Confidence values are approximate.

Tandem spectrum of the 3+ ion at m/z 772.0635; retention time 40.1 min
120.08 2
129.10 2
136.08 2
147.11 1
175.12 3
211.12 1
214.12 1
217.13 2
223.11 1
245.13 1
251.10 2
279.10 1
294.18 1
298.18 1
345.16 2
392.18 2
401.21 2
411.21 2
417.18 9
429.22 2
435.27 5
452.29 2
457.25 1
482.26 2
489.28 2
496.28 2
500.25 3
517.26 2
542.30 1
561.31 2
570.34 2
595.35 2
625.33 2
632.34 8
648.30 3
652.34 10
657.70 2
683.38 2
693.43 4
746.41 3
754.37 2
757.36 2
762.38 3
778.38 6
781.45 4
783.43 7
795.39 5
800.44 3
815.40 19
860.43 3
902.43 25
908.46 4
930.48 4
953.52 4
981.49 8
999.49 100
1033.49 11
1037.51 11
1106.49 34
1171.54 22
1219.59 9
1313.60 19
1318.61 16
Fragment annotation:
- b2-H2O++, 120.08
- Y immonium, 136.08
- y1+, 175.12
- int PF-CO, 217.13
- int SY-CO, 223.11
- int PF, 245.13
- int SY, 251.10
- b5-NH3++, 298.18
- int PFGD, 417.18
- b4-NH3+, 482.26
- y4+, 489.28
- y8++, 500.25
- b5-NH3+, 595.35
- y5+, 652.34
- b6-H2O+, 693.43
- b7-NH3+, 781.45
- y6+, 815.40
- y7+, 902.43
- y8-H2O+, 981.49
- y8+, 999.49
- y10+, 1171.54
- y11+, 1318.61
ID: QKIELVSTPFGDPSYYSNIR [probable]
Monoisotopic mass: 2313.1641 Da
Precursor mass error: +2.0 ppm
Explained intensity: 57%
Cleavages seen: 8 of 19
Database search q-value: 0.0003
From protein: RNA helicase (PPAR00522_LOCUS7690, A0A7S0UT96)
Residues: 572-591
Measured neutral mass: 2313.169 Da

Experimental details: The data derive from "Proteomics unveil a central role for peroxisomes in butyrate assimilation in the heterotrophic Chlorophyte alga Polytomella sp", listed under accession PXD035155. Source species: Polytomella sp. SAG 198.80. Sample conditions: strain: SAG 198.80; material: cells; medium: HBP medium with butyrate (1 gC/L); time: exponential growth phase. Cleaved with trypsin. MS instrument: Q Exactive HF.